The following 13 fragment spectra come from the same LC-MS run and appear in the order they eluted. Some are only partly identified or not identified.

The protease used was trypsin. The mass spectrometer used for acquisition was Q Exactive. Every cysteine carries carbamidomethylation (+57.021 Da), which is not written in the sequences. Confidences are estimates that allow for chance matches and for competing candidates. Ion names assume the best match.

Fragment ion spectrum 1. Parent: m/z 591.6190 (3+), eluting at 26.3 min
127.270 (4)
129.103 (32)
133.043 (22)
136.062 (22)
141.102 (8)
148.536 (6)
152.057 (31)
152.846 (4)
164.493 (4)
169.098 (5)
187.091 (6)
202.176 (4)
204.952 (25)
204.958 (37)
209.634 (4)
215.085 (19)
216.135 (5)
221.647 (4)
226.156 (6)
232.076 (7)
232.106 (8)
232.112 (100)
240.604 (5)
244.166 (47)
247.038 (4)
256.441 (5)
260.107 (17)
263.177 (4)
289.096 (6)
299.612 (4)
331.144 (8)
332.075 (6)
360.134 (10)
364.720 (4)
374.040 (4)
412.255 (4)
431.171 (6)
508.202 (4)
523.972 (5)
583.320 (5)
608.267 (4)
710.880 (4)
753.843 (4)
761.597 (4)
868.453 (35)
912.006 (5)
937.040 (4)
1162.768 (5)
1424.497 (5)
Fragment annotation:
* 129.103 = y1-H2O+
* 133.043 = a1+
* 141.102 = internal PA-CO
* 169.098 = internal PA
* 216.135 = internal SK
* 226.156 = y2-H2O+
* 232.076 = internal AC
* 232.112 = a2+
* 244.166 = y2+
* 260.107 = b2+
* 289.096 = internal CQ
* 331.144 = b3+
* 360.134 = internal ACQ
* 412.255 = y4+
* 431.171 = internal ACQA
* 583.320 = y6+
* 868.453 = y9+
Peptide: CVACQASKPSTGNPAPK
Chance of being right: 0.90
Alternatives: nothing close
Calculated mass: 1771.8345 Da; Error: +0.4 ppm; Matched intensity: 56%; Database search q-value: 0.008

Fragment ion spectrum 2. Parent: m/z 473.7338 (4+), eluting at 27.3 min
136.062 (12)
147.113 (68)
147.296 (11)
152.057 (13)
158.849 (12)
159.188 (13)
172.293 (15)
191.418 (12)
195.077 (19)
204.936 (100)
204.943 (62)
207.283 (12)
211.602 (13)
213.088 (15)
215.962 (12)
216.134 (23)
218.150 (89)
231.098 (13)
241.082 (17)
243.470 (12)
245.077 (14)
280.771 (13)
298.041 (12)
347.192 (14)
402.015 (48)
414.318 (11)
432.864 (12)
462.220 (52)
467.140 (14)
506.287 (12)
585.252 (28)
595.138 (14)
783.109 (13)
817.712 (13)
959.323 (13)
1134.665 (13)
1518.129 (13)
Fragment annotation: -
Peptide: no reliable match

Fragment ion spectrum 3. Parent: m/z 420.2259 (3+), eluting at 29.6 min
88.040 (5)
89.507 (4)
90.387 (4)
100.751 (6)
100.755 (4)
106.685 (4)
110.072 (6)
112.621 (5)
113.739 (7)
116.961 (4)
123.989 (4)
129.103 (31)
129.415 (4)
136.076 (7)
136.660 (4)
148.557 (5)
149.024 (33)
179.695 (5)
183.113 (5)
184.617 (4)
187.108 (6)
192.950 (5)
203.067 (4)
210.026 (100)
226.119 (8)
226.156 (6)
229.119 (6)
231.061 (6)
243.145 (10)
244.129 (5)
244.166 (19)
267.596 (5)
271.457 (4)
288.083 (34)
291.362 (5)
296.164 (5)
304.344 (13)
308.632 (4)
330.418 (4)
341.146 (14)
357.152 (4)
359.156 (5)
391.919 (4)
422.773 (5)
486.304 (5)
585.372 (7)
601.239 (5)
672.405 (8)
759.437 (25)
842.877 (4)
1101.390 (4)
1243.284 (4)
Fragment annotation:
* 88.040 = Imm-D
* 129.103 = y1-H2O+
* 226.156 = y2-H2O+
* 229.119 = b2+
* 244.166 = y2+
* 486.304 = y4+
* 585.372 = y5+
* 672.405 = y6+
* 759.437 = y7+
Peptide: IDDGVSSVNKPK
Chance of being right: 0.90
Alternatives: nothing close
Calculated mass: 1257.6565 Da; Error: -0.5 ppm; Matched intensity: 23%; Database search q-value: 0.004

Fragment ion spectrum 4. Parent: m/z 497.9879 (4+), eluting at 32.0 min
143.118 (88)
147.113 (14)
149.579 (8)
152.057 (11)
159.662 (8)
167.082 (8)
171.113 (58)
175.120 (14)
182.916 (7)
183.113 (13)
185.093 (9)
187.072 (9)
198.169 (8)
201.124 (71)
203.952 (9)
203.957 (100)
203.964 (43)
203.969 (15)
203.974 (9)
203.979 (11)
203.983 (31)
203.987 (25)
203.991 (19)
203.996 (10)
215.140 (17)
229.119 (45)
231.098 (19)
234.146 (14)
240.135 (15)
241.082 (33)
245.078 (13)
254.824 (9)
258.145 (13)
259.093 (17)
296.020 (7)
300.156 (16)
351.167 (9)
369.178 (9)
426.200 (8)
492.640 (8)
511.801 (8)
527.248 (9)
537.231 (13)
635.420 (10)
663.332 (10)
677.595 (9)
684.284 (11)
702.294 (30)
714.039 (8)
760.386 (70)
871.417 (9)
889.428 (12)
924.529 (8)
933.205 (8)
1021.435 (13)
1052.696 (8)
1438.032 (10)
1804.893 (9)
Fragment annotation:
* 147.113 = y1+
* 231.098 = y4-NH3++
* 234.146 = y2+
* 240.135 = b2-H2O+
* 258.145 = b2+
* 300.156 = internal EVA
* 426.200 = b4-H2O+
* 527.248 = internal PGKDE
* 663.332 = y6+
* 684.284 = b6-H2O+
* 702.294 = b6+
* 760.386 = y7+
* 871.417 = y8-H2O+
* 889.428 = y8+
Peptide: EKGEEEVAVEEPGKDESK
Chance of being right: 0.90
Alternatives: nothing close
Calculated mass: 1987.9222 Da; Error: +0.1 ppm; Matched intensity: 23%; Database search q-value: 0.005

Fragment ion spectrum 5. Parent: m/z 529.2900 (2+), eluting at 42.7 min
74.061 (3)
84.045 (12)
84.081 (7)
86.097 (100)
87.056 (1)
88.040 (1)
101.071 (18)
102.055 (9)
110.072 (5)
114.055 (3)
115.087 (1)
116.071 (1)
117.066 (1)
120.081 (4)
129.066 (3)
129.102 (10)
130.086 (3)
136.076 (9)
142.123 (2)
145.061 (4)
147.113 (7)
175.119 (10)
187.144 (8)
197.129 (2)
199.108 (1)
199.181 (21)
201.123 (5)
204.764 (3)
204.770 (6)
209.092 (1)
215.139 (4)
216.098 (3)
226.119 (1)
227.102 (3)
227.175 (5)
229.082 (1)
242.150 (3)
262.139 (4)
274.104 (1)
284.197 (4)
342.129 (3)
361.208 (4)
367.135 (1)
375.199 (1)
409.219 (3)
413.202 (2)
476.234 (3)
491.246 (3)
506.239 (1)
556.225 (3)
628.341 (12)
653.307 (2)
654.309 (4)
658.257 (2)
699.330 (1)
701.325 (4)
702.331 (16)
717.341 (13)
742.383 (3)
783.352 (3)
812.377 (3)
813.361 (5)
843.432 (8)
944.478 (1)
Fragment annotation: -
Peptide: no confident match

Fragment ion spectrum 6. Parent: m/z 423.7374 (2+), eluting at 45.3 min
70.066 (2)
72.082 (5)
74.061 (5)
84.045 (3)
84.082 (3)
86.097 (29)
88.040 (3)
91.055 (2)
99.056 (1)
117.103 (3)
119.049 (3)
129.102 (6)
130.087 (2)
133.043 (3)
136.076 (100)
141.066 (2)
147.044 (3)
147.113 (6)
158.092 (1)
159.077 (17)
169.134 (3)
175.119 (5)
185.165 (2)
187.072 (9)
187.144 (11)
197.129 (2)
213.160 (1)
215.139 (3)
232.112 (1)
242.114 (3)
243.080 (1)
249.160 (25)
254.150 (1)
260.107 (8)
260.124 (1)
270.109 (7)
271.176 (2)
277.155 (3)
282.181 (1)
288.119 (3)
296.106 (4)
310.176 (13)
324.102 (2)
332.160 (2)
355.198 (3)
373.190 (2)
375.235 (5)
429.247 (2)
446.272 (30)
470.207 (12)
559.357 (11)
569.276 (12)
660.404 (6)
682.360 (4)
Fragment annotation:
* 74.061 = Imm-T
* 86.097 = Imm-L/I
* 88.040 = a1+
* 158.092 = y1-NH3+
* 159.077 = a2+
* 175.119 = y1+
* 187.072 = b2+
* 260.124 = a3+
* 270.109 = b3-H2O+
* 271.176 = y2-NH3+
* 288.119 = b3+
* 375.235 = y3+
* 429.247 = y4-NH3+
* 446.272 = y4+
* 559.357 = y5+
* 660.404 = y6+
Peptide: DATIASLR
Chance of being right: 0.90
Alternatives: nothing close
Calculated mass: 845.4607 Da; Error: -0.5 ppm; Matched intensity: 34%; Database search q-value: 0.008

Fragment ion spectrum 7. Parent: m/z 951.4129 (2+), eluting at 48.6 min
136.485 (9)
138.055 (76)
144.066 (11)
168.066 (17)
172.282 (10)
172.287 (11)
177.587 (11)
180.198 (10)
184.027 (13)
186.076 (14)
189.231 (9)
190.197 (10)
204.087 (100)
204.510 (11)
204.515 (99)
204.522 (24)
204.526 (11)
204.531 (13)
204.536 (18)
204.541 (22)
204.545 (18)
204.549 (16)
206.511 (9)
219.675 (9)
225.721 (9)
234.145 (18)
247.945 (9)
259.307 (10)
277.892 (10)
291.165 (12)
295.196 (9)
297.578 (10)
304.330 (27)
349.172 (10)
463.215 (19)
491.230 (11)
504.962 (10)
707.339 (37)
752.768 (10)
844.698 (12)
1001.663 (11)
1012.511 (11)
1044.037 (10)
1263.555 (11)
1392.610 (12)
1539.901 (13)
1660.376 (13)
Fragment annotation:
* 234.145 = y2+
* 349.172 = y3+
* 463.215 = y4+
* 707.339 = y6+
* 1263.555 = y11+
* 1392.610 = y12+
Peptide: TSSFSEGNQQELMNDSK
Chance of being right: 0.90
Alternatives: nothing close
Calculated mass: 1900.8109 Da; Error: +0.2 ppm; Matched intensity: 13%; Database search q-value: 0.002

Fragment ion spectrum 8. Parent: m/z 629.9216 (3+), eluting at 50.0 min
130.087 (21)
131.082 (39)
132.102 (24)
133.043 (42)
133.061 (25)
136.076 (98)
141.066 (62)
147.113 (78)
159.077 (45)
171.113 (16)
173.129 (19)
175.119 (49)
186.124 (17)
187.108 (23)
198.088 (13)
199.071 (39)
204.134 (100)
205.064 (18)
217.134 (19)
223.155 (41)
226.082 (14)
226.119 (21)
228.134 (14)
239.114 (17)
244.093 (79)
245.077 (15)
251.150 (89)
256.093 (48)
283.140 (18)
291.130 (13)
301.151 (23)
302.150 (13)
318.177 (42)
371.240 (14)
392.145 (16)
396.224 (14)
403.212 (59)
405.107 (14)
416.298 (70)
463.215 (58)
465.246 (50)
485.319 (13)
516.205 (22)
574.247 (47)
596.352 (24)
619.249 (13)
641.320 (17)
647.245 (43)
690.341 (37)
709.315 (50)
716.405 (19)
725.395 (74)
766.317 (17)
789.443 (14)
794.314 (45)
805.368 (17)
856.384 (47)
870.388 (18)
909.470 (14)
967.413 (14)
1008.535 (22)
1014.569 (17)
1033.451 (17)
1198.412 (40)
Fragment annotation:
* 130.087 = y1-NH3+
* 133.043 = Imm-C(cam)
* 147.113 = y1+
* 186.124 = y2-H2O+
* 187.108 = y2-NH3+
* 204.134 = y2+
* 301.151 = y3-H2O+
* 405.107 = internal CED
* 463.215 = y5+
* 516.205 = b4+
* 574.247 = y6-NH3+
* 619.249 = a5+
* 647.245 = b5+
* 690.341 = y7+
* 766.317 = a6+
* 794.314 = b6+
* 805.368 = y8+
* 1198.412 = b9+
Peptide: DDREMFCEDVQSGDGK
Chance of being right: 0.99
Alternatives: nothing close
Calculated mass: 1886.7411 Da; Error: +1.0 ppm; Matched intensity: 31%; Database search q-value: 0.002

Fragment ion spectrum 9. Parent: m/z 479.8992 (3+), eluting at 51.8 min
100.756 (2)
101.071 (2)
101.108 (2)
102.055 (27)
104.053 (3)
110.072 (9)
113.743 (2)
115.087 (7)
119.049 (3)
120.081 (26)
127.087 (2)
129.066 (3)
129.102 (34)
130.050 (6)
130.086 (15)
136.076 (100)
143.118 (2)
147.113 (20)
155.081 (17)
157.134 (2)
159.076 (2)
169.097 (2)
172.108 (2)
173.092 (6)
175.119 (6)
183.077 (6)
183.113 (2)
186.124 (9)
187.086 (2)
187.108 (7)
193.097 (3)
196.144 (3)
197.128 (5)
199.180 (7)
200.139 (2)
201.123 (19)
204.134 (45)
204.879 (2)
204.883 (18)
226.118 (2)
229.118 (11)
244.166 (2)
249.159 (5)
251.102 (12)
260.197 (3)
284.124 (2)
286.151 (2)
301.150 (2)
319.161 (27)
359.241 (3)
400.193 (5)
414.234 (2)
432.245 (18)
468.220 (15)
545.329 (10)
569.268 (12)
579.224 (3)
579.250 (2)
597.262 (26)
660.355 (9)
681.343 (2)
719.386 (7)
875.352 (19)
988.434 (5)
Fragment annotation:
* 101.108 = Imm-K
* 102.055 = a1+
* 129.102 = y1-H2O+
* 130.086 = y1-NH3+
* 136.076 = Imm-Y
* 147.113 = y1+
* 173.092 = a2+
* 183.077 = b2-H2O+
* 186.124 = y2-H2O+
* 187.108 = y2-NH3+
* 201.123 = internal DL-CO
* 204.134 = y2+
* 229.118 = internal DL
* 286.151 = internal ER
* 301.150 = y3-H2O+
* 319.161 = y3+
* 414.234 = y4-H2O+
* 432.245 = y4+
* 468.220 = b4-H2O+
* 545.329 = y5+
* 597.262 = b5-H2O+
* 660.355 = y6+
* 875.352 = b7-H2O+
* 988.434 = b8-H2O+
Peptide: EAEREYDLLDGK
Chance of being right: 0.98
Alternatives: nothing close
Calculated mass: 1436.6783 Da; Error: -1.8 ppm; Matched intensity: 68%; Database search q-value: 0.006

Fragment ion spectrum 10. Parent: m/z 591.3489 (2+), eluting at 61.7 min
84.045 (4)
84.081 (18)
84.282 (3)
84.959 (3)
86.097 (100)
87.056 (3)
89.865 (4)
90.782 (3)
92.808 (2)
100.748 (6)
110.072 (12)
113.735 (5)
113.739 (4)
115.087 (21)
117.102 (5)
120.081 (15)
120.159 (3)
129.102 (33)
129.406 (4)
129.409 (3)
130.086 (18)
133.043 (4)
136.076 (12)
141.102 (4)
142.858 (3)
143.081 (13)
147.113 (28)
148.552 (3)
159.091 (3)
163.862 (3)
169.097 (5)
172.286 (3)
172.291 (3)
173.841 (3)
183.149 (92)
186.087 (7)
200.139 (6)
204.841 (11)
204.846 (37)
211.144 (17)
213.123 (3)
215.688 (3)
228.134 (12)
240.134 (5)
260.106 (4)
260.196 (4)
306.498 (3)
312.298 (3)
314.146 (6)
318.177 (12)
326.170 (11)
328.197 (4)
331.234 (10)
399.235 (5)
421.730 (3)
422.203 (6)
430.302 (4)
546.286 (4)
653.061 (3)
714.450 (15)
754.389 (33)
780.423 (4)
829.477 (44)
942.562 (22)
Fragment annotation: -
Peptide: none found

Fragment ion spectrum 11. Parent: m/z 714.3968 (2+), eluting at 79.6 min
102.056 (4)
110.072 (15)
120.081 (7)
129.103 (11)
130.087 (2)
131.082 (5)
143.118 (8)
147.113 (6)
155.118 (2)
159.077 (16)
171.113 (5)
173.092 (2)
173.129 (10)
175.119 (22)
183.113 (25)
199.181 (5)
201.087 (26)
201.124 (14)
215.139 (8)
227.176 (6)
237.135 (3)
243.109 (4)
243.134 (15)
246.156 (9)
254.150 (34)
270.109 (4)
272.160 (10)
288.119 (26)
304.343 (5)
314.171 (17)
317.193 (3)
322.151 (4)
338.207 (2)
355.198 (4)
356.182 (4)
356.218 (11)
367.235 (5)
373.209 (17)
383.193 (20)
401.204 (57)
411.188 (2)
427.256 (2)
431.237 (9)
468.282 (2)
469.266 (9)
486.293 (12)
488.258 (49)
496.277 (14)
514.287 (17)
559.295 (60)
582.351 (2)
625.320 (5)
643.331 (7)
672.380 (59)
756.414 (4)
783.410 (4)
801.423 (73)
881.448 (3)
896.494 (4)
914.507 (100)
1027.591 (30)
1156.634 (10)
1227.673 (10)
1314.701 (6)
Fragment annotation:
* 102.056 = Imm-E
* 131.082 = internal SA-CO
* 143.118 = internal VA-CO
* 159.077 = internal SA
* 171.113 = internal VA
* 173.092 = internal AE-CO
* 173.129 = a2+
* 175.119 = y1+
* 183.113 = b2-H2O+
* 201.087 = internal AE
* 201.124 = b2+
* 215.139 = internal EI-CO
* 243.134 = internal EI
* 246.156 = y2+
* 254.150 = b3-H2O+
* 270.109 = internal SAE-H2O
* 272.160 = b3+
* 288.119 = internal SAE
* 314.171 = internal AEI
* 373.209 = a4+
* 383.193 = b4-H2O+
* 401.204 = b4+
* 486.293 = a5+
* 496.277 = b5-H2O+
* 514.287 = b5+
* 625.320 = b6-H2O+
* 643.331 = b6+
* 896.494 = y8-H2O+
* 914.507 = y8+
* 1027.591 = y9+
* 1156.634 = y10+
* 1227.673 = y11+
* 1314.701 = y12+
Peptide: ISAEIEQALQVAR
Chance of being right: 0.75
Alternatives: nothing close

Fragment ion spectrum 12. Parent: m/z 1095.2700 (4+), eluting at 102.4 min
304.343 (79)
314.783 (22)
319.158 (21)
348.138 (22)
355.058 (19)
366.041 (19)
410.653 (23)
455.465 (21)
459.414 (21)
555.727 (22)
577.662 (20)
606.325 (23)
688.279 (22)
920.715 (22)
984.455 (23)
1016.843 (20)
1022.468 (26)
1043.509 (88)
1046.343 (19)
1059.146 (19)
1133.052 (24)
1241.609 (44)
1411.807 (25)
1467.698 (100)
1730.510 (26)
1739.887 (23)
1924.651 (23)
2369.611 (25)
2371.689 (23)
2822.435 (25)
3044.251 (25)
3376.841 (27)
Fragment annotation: -
Peptide: unassigned

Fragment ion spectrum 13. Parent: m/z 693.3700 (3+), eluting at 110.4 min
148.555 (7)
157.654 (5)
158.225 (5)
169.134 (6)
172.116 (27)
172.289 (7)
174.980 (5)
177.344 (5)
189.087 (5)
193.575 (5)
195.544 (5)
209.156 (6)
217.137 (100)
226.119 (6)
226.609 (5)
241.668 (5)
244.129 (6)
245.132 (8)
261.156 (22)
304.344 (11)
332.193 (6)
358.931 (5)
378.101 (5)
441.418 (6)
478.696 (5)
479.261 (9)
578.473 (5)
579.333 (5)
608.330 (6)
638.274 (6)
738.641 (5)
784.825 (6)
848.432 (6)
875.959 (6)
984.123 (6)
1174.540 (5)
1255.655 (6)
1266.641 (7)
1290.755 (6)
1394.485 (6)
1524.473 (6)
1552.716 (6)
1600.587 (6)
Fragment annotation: -
Peptide: no reliable match